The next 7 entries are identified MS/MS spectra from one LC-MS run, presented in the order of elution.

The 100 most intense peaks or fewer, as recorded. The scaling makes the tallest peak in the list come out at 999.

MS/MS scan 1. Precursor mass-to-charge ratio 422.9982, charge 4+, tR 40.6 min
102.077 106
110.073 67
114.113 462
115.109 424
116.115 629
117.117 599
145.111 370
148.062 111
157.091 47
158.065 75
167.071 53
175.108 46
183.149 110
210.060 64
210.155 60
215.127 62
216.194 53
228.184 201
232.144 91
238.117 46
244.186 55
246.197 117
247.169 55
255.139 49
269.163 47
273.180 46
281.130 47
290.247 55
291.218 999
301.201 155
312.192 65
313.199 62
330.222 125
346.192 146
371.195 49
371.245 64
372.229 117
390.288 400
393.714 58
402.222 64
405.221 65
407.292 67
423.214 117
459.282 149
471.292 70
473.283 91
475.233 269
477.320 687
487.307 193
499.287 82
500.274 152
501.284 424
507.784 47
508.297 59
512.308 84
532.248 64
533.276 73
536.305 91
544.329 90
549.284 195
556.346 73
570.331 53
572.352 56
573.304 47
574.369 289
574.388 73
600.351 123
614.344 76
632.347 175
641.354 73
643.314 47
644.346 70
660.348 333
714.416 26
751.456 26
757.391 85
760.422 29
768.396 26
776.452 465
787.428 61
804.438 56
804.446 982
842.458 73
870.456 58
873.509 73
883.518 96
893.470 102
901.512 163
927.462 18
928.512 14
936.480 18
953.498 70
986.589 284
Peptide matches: {"(+144.10)-SNEGK(+144.10)PITPSVK(+144.10)": 0.99}
Mass error: -11.6 ppm | Backbone bonds with an ion: 10 of 11 | Stretches of unproven order: I7-T8
Peak assignments: reporter ion (114.113) | reporter ion (115.109) | reporter ion (116.115) | reporter ion (117.117) | cleaved tag (145.111) | b1 (232.144) | y1 (291.218) | int PIT (312.192) | b2 (346.192) | y2 (390.288) | b3 (475.233) | y3 (477.320) | b7-NH3^2+ (499.287) | b4 (532.248) | y4 (574.369) | b10-H2O^2+ (641.354) | b5-NH3 (787.428) | b5 (804.446) | a6 (873.509) | b6 (901.512)

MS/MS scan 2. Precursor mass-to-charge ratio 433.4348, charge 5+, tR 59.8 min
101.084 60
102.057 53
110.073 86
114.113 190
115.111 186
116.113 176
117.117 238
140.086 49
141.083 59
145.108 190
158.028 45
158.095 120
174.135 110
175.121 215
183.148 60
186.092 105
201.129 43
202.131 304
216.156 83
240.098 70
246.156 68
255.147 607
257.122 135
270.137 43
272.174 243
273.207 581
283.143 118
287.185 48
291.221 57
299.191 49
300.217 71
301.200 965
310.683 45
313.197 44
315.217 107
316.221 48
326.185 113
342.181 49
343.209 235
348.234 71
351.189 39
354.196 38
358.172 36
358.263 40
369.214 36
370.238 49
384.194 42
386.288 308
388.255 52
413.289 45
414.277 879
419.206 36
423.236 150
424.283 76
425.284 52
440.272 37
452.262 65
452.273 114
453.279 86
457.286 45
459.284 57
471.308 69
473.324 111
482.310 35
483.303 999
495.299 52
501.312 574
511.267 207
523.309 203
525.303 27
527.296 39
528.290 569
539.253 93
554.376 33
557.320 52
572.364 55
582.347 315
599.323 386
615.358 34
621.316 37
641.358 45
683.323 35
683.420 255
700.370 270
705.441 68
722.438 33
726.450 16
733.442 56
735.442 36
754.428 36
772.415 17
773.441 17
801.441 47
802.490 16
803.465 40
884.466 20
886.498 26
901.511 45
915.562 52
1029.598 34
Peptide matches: {"(+144.10)-AVHAPIANEAENGLK(+144.10)NAR": 0.90}
Mass error: -19.5 ppm | Backbone bonds with an ion: 8 of 17 | Stretches of unproven order: A1-V2, A7-N12, G13-N16
Peak assignments: imm. H (110.073) | reporter ion (114.113) | reporter ion (115.111) | reporter ion (116.113) | reporter ion (117.117) | cleaved tag (145.108) | y1-NH3 (158.095) | y1 (175.121) | y2 (246.156) | b5^2+ (310.683) | b2 (315.217) | b2 isotope (316.221) | a3 (424.283) | b3 (452.273) | b4 (523.309) | y4-NH3 (615.358) | b6 (733.442) | y13^2+ (772.415) | y6 (802.490) | b8-NH3 (901.511)

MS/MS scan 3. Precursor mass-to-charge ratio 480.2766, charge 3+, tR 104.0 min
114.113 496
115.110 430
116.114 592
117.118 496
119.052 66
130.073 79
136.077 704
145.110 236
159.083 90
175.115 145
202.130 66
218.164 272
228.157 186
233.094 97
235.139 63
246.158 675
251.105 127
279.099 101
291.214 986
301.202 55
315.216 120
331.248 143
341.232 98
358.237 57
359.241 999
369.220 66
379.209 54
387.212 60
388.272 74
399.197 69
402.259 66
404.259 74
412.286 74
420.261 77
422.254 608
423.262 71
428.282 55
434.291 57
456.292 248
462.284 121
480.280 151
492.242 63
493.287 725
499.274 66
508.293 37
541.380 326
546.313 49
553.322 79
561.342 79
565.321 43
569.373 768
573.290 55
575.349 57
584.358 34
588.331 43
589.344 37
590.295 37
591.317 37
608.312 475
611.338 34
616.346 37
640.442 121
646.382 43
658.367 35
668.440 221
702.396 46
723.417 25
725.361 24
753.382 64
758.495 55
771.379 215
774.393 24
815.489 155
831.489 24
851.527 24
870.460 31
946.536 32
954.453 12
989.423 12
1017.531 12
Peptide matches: {"(+144.10)-TIPLVYDAMK(+144.10)": 0.99}
Mass error: -4.5 ppm | Backbone bonds with an ion: 9 of 9 | Stretches of unproven order: none
Peak assignments: reporter ion (114.113) | reporter ion (115.110) | reporter ion (116.114) | reporter ion (117.118) | imm. Y (136.077) | cleaved tag (145.110) | a1 (218.164) | b1 (246.158) | int YD (279.099) | y1 (291.214) | a2 (331.248) | b2-H2O (341.232) | b2 (359.241) | y2 (422.254) | b3 (456.292) | prec^3+ (480.280) | y3 (493.287) | a4 (541.380) | b4 (569.373) | y9-H2O^2+ (588.331) | y4 (608.312) | b5 (668.440) | y5-H2O (753.382) | y5 (771.379) | y6 (870.460) | b7 (946.536)

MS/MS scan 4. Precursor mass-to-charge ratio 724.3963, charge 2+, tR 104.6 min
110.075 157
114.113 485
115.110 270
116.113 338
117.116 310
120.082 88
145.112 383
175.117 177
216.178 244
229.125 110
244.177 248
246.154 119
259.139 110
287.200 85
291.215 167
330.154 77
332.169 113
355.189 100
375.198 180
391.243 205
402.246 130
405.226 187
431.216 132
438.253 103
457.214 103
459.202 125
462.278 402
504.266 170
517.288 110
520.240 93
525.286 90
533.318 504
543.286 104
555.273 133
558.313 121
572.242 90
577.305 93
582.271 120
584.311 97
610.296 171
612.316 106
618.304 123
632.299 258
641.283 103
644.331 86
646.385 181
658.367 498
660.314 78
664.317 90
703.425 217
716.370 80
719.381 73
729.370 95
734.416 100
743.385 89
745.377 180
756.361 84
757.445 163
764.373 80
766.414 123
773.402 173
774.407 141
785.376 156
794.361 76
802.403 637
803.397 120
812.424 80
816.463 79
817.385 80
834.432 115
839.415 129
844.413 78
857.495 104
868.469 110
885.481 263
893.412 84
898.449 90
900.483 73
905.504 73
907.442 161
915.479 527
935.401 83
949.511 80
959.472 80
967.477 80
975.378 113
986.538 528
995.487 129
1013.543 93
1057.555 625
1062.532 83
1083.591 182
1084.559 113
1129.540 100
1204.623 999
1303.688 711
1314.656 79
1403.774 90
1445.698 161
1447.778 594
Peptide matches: {"(+144.10)-VFAALGIGAEEAR": 0.99}
Mass error: -11.9 ppm | Backbone bonds with an ion: 10 of 12 | Stretches of unproven order: G8-E10
Peak assignments: reporter ion (114.113) | reporter ion (115.110) | reporter ion (116.113) | reporter ion (117.116) | imm. F (120.082) | y1 (175.117) | a1 (216.178) | y2-NH3 (229.125) | b1 (244.177) | y2 (246.154) | y3 (375.198) | b2 (391.243) | b3 (462.278) | b4 (533.318) | y6 (632.299) | b6 (703.425) | y7 (745.377) | y8-NH3 (785.376) | y8 (802.403) | y9-NH3 (898.449) | y9 (915.479) | y10 (986.538) | y11 (1057.555) | y12 (1204.623)

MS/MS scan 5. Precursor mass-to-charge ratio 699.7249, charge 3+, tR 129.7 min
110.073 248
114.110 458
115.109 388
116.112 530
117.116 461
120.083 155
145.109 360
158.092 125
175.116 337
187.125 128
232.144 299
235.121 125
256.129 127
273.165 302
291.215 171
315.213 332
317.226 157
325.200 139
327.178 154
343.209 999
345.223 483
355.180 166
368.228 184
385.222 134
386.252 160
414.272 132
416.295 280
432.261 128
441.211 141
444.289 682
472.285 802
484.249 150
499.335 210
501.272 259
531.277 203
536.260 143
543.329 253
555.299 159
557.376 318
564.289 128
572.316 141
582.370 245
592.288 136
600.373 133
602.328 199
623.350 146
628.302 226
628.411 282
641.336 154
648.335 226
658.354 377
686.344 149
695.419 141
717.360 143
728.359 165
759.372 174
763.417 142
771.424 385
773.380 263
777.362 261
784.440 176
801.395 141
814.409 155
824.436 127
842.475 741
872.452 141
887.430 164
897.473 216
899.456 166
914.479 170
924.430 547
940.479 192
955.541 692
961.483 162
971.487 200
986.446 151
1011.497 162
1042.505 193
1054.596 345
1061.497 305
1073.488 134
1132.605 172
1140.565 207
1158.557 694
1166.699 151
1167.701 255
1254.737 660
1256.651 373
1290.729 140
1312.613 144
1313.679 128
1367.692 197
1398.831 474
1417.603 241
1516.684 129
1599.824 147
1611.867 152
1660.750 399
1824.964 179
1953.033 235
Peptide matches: {"(+144.10)-QLLTLAGVEATIERDPAR": 0.90}
Mass error: -8.7 ppm | Backbone bonds with an ion: 8 of 17 | Stretches of unproven order: L5-A6, V8-D15, P16-A17
Peak assignments: reporter ion (114.110) | reporter ion (115.109) | reporter ion (116.112) | reporter ion (117.116) | cleaved tag (145.109) | y1-NH3 (158.092) | y1 (175.116) | b1 (273.165) | y3 (343.209) | b2 (386.252) | y4-NH3 (441.211) | b3 (499.335) | b4-H2O (582.370) | b4 (600.373) | y12-H2O^2+ (648.335) | y8-NH3 (940.479) | y9-NH3 (1011.497) | y10-NH3 (1140.565) | y11 (1256.651) | y12 (1313.679) | y13-NH3 (1367.692)
Looks chimeric with: (+144.10)-SLVLALADSPLR, charge 2, m/z 699.91; its peaks: b2 (345.223) | b3 (444.289) | y4 (472.285) | b4 (557.376) | b5 (628.411) | y11 (1167.701)

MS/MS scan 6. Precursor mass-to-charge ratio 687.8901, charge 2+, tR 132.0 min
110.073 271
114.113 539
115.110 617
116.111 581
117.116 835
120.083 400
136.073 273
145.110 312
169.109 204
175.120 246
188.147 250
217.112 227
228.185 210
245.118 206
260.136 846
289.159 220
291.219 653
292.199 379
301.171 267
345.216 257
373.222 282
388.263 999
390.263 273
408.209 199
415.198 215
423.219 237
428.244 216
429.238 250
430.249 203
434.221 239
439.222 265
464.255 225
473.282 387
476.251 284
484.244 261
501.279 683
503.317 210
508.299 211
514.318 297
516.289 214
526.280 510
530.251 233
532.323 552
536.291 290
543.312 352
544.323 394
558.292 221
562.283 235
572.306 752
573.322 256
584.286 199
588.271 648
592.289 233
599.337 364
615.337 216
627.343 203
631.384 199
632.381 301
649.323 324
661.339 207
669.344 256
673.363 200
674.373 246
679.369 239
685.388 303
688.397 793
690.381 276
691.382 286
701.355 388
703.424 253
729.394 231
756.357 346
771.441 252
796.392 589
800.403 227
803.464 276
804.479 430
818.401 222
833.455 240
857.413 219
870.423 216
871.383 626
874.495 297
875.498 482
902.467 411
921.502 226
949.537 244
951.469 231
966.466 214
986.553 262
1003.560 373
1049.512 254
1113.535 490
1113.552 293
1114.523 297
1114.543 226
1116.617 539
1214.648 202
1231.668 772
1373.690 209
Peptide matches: {"(+144.10)-DLQALFPALSR": 0.99}
Mass error: -9.6 ppm | Backbone bonds with an ion: 7 of 10 | Stretches of unproven order: P7-S10
Peak assignments: reporter ion (114.113) | reporter ion (115.110) | reporter ion (116.111) | reporter ion (117.116) | imm. F (120.083) | cleaved tag (145.110) | y1 (175.120) | y2-NH3 (245.118) | b1 (260.136) | a2 (345.216) | b2 (373.222) | y4-NH3 (429.238) | a3 (473.282) | b3-NH3 (484.244) | b3 (501.279) | y5 (543.312) | b4 (572.306) | y6-NH3 (673.363) | prec-NH3^2+ (679.369) | b5 (685.388) | y6 (690.381) | y7 (803.464) | y8 (874.495)

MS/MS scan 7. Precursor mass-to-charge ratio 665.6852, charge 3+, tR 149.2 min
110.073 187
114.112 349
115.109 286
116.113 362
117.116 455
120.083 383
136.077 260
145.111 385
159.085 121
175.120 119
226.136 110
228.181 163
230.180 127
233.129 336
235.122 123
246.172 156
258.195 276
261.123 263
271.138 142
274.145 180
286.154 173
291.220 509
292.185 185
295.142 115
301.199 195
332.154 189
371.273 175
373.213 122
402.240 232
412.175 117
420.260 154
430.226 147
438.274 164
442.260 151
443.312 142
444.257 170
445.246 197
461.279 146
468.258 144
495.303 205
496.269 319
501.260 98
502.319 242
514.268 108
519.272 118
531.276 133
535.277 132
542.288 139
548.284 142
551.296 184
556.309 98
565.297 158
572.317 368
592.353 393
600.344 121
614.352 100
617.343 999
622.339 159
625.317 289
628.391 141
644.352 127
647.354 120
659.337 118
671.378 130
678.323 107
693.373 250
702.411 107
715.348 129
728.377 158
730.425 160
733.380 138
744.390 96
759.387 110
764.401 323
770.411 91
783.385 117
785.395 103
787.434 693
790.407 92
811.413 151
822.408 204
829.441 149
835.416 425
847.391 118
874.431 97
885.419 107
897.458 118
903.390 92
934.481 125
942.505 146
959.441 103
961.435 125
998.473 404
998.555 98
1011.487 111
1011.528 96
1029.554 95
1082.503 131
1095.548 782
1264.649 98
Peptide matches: {"(+144.10)-ILMDIGIPYAAQYVQR": 0.99}
Mass error: -22.2 ppm | Backbone bonds with an ion: 12 of 15 | Stretches of unproven order: P8-A10, V14-Q15
Peak assignments: reporter ion (114.112) | reporter ion (115.109) | reporter ion (116.113) | reporter ion (117.116) | imm. Y (136.077) | cleaved tag (145.111) | y1 (175.120) | b1 (258.195) | int AAQ (271.138) | y2-NH3 (286.154) | b2 (371.273) | y3 (402.240) | int IPYA (445.246) | b3 (502.319) | y9^2+ (548.284) | y4 (565.297) | b4 (617.343) | y5 (693.373) | b5 (730.425) | y6 (764.401) | b6 (787.434) | y9 (1095.548)

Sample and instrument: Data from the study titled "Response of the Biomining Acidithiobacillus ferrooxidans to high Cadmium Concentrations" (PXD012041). The sample was sourced from Acidithiobacillus ferrooxidans ATCC 53993. The sample: strain: ATCC 53993; material: cells; itraq mix: control (114), adapted to 100 mM CdSO4 (115), 60 min shock in 75 mM CdSO4 (116). The protease here was trypsin. MS/MS acquired on TripleTOF 5600.